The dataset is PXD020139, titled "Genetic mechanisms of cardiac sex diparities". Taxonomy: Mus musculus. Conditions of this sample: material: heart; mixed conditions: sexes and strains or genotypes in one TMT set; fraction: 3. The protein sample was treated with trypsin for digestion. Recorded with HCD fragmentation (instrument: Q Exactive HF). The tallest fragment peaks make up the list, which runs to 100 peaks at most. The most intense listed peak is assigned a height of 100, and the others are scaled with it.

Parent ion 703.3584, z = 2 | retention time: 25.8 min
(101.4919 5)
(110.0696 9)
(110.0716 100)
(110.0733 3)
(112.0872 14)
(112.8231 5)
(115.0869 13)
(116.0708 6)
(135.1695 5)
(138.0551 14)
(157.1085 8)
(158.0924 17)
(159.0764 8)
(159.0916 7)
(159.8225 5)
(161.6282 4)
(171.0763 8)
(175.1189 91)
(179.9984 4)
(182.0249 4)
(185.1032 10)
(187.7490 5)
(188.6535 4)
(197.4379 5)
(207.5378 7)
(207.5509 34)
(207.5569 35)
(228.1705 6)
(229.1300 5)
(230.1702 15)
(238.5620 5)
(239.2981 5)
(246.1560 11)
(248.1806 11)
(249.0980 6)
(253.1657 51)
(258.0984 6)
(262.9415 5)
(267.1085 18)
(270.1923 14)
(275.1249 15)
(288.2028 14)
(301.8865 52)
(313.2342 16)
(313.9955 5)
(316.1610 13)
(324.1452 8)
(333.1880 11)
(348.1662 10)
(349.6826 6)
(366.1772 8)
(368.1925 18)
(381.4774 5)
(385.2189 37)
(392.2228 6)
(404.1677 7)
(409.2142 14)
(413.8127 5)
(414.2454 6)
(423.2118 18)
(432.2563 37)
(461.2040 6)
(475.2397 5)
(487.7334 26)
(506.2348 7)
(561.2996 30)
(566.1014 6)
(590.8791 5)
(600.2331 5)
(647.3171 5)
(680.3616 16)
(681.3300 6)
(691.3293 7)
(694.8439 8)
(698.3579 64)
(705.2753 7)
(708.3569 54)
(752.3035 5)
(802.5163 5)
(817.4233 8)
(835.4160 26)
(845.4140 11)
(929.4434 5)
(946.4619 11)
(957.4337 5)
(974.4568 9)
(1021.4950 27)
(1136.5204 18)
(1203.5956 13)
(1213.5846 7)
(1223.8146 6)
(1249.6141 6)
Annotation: 110.0716 -> immonium H; 112.0872 -> immonium R-NH3; 157.1085 -> y1-H2O; 158.0924 -> y1-NH3; 159.0764 -> internal SA; 159.0916 -> immonium W; 175.1189 -> y1; 229.1300 -> y2-NH3; 246.1560 -> y2; 249.0980 -> internal HE-H2O; 253.1657 -> b2-NH3; 267.1085 -> internal HE; 270.1923 -> b2; 275.1249 -> internal HH; 316.1610 -> y3-NH3; 324.1452 -> internal WH; 333.1880 -> y3; 348.1662 -> internal HEV-H2O; 349.6826 -> y6²⁺; 366.1772 -> internal HEV; 368.1925 -> b3-NH3; 385.2189 -> b3; 404.1677 -> internal HHE; 414.2454 -> y4-H2O; 423.2118 -> b6²⁺; 432.2563 -> y4; 461.2040 -> internal WHH; 487.7334 -> b7²⁺; 561.2996 -> y5; 680.3616 -> a5; 681.3300 -> y6-NH3; 691.3293 -> b5-NH3; 694.8439 -> p-NH3²⁺; 698.3579 -> y6; 708.3569 -> b5; 817.4233 -> a6; 835.4160 -> y7; 845.4140 -> b6; 946.4619 -> a7; 957.4337 -> b7-NH3; 974.4568 -> b7; 1021.4950 -> y8; 1136.5204 -> y9; 1213.5846 -> b10-H2O
Peptide: LRDWHHEVSAR
Confidence: secure, 99%
PTMs: none; Chemical formula: C61H92N22O17; Calculated monoisotopic mass: 1404.7011 Da